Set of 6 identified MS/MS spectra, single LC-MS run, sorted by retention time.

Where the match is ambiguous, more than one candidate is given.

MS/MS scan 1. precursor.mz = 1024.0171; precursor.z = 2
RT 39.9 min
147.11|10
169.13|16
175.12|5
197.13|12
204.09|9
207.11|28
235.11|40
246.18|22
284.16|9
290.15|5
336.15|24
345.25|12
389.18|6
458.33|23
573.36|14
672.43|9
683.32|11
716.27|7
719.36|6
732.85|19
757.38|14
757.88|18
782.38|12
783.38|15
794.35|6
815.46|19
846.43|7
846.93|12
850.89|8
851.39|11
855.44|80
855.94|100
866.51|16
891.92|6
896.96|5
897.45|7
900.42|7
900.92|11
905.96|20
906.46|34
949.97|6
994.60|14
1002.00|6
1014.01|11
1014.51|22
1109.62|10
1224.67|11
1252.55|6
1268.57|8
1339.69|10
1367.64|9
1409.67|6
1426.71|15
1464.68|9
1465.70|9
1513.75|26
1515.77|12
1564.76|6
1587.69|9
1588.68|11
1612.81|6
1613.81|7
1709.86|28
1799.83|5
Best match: AYTPVSSDDDKGHVDLVVK as its M+2 isotope, 99%
Fragment matches: y1 147.11 | y2 246.18 | y3 345.25 | y4 458.33 | y5 573.36 | y6 672.43 | y8 866.51 | y9 994.60 | y10 1109.62 | y12 1339.69 | y13 1426.71 | y14 1513.75 | y14++ 757.38 | y15 1612.81 | y16 1709.86 | y16++ 855.44 | y17++ 905.96 | b2 235.11 | b3 336.15 | b15 1587.69 | b15++ 794.35 | b16++ 850.89 | b17 1799.83 | b17++ 900.42 | b18++ 949.97 | y16-H2O++ 846.43 | y16-NH3++ 846.93 | y17-H2O++ 896.96 | y17-NH3++ 897.45 | b17-NH3++ 891.92 | a2 207.11 | prec-H2O++ 1014.01 | prec-NH3++ 1014.51 | PV-CO internal 169.13 | PV internal 197.13 | PVS internal 284.16 | y14++ 13C 757.88 | b16++ 13C 851.39 | y16++ 13C 855.94 | b17++ 13C 900.92 | y17++ 13C 906.46 | b15 13C 1588.68 | y15 13C 1613.81

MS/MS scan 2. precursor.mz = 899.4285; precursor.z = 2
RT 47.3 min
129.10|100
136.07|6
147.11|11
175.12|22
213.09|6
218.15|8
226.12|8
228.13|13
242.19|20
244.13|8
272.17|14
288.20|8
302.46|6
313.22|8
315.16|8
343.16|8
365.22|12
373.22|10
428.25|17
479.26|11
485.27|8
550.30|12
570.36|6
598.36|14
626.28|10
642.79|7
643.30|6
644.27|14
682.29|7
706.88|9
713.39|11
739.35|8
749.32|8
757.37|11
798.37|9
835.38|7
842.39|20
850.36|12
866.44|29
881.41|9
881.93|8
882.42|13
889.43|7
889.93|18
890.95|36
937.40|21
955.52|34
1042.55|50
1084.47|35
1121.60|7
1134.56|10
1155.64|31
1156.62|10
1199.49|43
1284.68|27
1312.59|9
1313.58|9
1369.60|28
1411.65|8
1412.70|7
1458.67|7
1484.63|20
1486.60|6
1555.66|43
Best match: LKADGIDFSTC[Carbamidomethyl]SETPR as its M+1 isotope, 99%
Fragment matches: y1 175.12 | y2 272.17 | y3 373.22 | y6 749.32 | y7 850.36 | y8 937.40 | y9 1084.47 | y10 1199.49 | y11 1312.59 | y12 1369.60 | y13 1484.63 | y14 1555.66 | y15++ 842.39 | b2 242.19 | b3 313.22 | b4 428.25 | b5 485.27 | b6 598.36 | a6 570.36 | prec-H2O++ 889.93 | KAD internal 315.16 | y11 13C 1313.58

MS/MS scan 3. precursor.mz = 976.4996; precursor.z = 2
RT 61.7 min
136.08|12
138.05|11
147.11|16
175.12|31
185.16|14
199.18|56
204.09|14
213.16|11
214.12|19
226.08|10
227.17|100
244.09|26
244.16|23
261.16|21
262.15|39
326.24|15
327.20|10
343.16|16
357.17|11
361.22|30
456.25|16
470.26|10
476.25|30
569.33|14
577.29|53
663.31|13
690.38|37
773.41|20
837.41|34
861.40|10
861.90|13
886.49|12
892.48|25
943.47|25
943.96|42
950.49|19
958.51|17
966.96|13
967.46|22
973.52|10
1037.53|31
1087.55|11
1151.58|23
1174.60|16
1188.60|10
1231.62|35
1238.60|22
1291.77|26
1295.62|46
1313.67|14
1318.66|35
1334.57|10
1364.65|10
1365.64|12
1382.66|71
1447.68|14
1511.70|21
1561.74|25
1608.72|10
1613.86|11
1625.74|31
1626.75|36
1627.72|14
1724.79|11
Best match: ILVNESGSNSLM[Oxidation]ITDVSR as its M+1 isotope, 99%
Fragment matches: y1 175.12 | y2 262.15 | y3 361.22 | y4 476.25 | y5 577.29 | y6 690.38 | y7 837.41 | y8 950.49 | y9 1037.53 | y10 1151.58 | y11 1238.60 | y12 1295.62 | y13 1382.66 | y14 1511.70 | y15 1625.74 | y16 1724.79 | b2 227.17 | b3 326.24 | b5 569.33 | y7-CH4SO 773.41 | y11-CH4SO 1174.60 | y12-CH4SO 1231.62 | y13-CH4SO 1318.66 | y13-H2O 1364.65 | y13-NH3 1365.64 | y15-CH4SO 1561.74 | y15-NH3 1608.72 | a2 199.18 | LV-CO internal 185.16 | LV internal 213.16 | VN internal 214.12 | NE-H2O internal 226.08 | NE internal 244.09 | LVN internal 327.20 | VNE internal 343.16 | LVNE internal 456.25 | y15 13C 1626.75

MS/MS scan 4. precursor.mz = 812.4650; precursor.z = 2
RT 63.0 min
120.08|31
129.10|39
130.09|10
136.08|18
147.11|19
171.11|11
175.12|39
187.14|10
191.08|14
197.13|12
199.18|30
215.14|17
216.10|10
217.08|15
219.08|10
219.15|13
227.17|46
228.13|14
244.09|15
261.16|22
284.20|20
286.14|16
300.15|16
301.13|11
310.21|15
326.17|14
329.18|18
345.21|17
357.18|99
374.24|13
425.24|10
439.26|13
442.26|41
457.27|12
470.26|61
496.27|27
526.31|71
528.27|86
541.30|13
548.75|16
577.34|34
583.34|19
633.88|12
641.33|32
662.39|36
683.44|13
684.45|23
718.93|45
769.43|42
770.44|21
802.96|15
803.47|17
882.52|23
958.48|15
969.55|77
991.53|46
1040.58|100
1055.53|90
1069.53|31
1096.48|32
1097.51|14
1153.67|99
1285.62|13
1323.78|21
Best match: ADIGILASIKDHTLR as its M+1 isotope, 99%
Fragment matches: y1 175.12 | y4 526.31 | y5 641.33 | y6 769.43 | y7 882.52 | y8 969.55 | y9 1040.58 | y10 1153.67 | y10++ 577.34 | y11++ 633.88 | y12 1323.78 | y12++ 662.39 | y13++ 718.93 | b3 300.15 | b4 357.18 | b5 470.26 | b6 583.34 | a4 329.18 | a5 442.26 | prec-H2O++ 802.96 | IG internal 171.11 | TL-CO internal 187.14 | TL-H2O internal 197.13 | IL-CO internal 199.18 | TL internal 215.14 | IL internal 227.17 | IGI internal 284.20 | DIG internal 286.14 | prec-H2O++ 13C 803.47

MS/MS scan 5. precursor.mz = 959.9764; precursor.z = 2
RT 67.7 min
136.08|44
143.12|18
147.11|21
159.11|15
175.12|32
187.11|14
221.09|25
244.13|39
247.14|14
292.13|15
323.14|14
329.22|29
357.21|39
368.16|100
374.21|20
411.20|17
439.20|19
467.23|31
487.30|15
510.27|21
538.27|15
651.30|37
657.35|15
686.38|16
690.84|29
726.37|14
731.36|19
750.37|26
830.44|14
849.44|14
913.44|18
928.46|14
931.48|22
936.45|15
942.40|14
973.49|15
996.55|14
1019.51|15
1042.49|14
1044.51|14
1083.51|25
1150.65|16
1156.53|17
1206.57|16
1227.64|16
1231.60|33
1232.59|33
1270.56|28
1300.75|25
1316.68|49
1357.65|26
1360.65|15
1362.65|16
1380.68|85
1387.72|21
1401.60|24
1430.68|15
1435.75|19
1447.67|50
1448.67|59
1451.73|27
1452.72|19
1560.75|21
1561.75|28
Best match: GYFVAPTVFADVKDNM[Oxidation]K as its M+1 isotope, 99%
Fragment matches: y1 147.11 | y5 651.30 | y6 750.37 | y8 936.45 | y9 1083.51 | y12 1380.68 | y12++ 690.84 | y13 1451.73 | y13++ 726.37 | y15++ 849.44 | b2 221.09 | b3 368.16 | b4 467.23 | b5 538.27 | y6-CH4SO 686.38 | y9-CH4SO 1019.51 | y12-CH4SO 1316.68 | y12-H2O 1362.65 | y13-CH4SO 1387.72 | a5 510.27 | imm. Y 136.08

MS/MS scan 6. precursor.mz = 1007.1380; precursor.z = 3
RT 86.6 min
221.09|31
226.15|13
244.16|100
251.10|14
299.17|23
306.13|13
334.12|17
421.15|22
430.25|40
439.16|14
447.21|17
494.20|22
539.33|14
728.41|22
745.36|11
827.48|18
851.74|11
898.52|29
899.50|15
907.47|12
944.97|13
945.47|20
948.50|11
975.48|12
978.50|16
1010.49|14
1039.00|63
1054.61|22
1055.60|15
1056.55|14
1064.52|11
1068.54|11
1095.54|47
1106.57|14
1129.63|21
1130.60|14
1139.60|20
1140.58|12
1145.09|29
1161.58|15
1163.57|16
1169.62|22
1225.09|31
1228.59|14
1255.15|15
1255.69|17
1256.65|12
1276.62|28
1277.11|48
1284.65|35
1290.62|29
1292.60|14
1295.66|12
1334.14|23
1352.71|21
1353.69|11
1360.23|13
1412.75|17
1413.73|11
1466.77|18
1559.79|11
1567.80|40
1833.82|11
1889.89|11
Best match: YGMSMC[Carbamidomethyl]VLGMAEEFKDDGVAVNALWPK as its M+1 isotope, 99%
Fragment matches: y2 244.16 | y3 430.25 | y6 728.41 | y7 827.48 | y8 898.52 | y10 1054.61 | y11 1169.62 | y12 1284.65 | y13 1412.75 | y17++ 944.97 | y18++ 1010.49 | y19++ 1039.00 | y20++ 1095.54 | y21++ 1145.09 | y22++ 1225.09 | y23++ 1290.62 | y24++ 1334.14 | b2 221.09 | b4 439.16 | y2-H2O 226.15 | y5-NH3++ 299.17 | b3-H2O 334.12 | b4-H2O 421.15 | y17++ 13C 945.47

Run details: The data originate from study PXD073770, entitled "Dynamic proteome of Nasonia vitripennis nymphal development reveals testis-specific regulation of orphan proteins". Organism of origin: Nasonia vitripennis. Protease for the digest: trypsin. The instrument used was Q Exactive HF.